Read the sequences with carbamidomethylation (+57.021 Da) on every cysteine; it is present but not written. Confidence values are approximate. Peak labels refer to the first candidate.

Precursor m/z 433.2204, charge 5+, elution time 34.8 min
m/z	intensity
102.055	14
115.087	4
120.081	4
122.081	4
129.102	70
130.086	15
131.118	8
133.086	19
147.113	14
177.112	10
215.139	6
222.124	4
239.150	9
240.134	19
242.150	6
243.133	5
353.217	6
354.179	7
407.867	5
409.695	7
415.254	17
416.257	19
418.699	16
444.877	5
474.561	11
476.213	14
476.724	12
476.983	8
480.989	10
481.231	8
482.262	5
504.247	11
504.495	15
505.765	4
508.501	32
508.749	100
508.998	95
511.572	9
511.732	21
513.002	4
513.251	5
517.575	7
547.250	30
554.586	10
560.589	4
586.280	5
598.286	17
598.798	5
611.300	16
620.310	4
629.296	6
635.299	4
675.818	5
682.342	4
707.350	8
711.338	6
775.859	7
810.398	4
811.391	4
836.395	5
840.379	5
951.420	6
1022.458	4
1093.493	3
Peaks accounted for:
ion	m/z
y1	147.113
y6	707.350
y6^2+	354.179
y7	836.395
y7^2+	418.699
y8	951.420
y8^2+	476.213
y9	1022.458
y9^2+	511.732
y10	1093.493
y10^2+	547.250
y11^2+	611.300
y11^3+	407.867
y12^2+	675.818
y13^2+	711.338
y13^3+	474.561
y14^2+	775.859
y14^3+	517.575
y15^2+	840.379
y15^3+	560.589
y16^3+	598.286
b2	242.150
y1-H2O	129.102
y1-NH3	130.086
y7-H2O^2+	409.695
b3-NH3	353.217
b3-NH3^2+	177.112
imm. E	102.055
Top hit: LQKLEEAEKAADESERGMK, 0.99
Elemental formula: C89H152N26O34S
Theoretical neutral mass: 2161.0685 Da
Intensity explained: 41%
Neutral mass: 2161.066 Da

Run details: Material from Homo sapiens was analysed. Sample details: run type: fraction series; material: ureter tissue; clinical group: healthy; extract: whole tissue protein extract, OFFGel isoelectric focusing prefractionation, tryptic digest; method: Q Exactive, 120 min reversed-phase gradient, DDA; fraction: OFFGel fraction 2. Fragmentation was carried out by HCD.